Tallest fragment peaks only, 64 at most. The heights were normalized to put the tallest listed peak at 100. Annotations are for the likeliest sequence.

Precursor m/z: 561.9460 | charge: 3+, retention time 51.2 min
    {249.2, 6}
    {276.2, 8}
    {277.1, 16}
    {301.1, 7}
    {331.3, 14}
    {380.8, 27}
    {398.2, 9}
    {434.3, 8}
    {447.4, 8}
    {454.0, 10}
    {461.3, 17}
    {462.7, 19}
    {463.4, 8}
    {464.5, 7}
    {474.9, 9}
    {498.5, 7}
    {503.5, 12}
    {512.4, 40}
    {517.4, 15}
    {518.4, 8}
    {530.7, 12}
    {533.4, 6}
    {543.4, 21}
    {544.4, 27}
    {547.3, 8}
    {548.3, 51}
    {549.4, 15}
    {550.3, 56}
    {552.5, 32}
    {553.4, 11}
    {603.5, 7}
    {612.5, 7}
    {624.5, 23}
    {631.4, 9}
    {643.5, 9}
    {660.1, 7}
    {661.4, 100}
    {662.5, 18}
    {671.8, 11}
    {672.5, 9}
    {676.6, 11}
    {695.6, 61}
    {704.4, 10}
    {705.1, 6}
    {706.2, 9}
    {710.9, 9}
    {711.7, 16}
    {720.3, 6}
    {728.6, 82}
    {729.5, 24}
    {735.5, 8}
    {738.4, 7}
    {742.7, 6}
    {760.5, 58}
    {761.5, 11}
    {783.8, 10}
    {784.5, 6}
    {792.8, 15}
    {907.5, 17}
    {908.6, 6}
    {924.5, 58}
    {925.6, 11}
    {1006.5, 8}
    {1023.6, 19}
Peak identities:
m/z 276.2: y(2) +EK
m/z 434.3: y(4) +TG
m/z 548.3: y(5) +N
m/z 661.4: y(6) +I
m/z 331.3: y(6)^2
m/z 760.5: y(7) +V
m/z 380.8: y(7)^2
m/z 612.5: y(11)^2
m/z 704.4: y(13)^2 +AL
m/z 277.1: b(2) +FE
m/z 461.3: b(4) +AL
m/z 624.5: b(5) +Y
m/z 738.4: b(6) +N
m/z 398.2: b(7)^2 +G
m/z 924.5: b(8) +E
m/z 462.7: b(8)^2
m/z 1023.6: b(9) +V
m/z 512.4: b(9)^2
m/z 676.6: b(12)^2 +INT
m/z 603.5: y(11)-18^2
m/z 660.1: y(12)-18^2
m/z 454.0: b(8)-18^2
m/z 1006.5: b(9)-17
m/z 503.5: b(9)-18^2
m/z 249.2: a(2)
m/z 549.4: y(5) iso1
m/z 662.5: y(6) iso1
m/z 761.5: y(7) iso1
m/z 925.6: b(8) iso1
Assignment: FEALYNGEVINTGEK (99%)
PTMs: none; Molecular formula: C75H114N18O26; Error: +0.6 ppm; Share of listed intensity explained: 52%; Backbone bonds with an ion: 11 of 14; Protein match: Glucose-6-phosphate isomerase (pgi, A0A1M5WR47); Residues: 79-93; Order not shown by the fragments: F1-E2, A3-L4, E14-K15

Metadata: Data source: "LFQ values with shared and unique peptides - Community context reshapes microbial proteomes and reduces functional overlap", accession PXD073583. Sample details: medium: YCFA medium. Digestion: trypsin. The technique used to fragment the peptides was CID. MS2 resolution: low (0.5 m/z tolerance).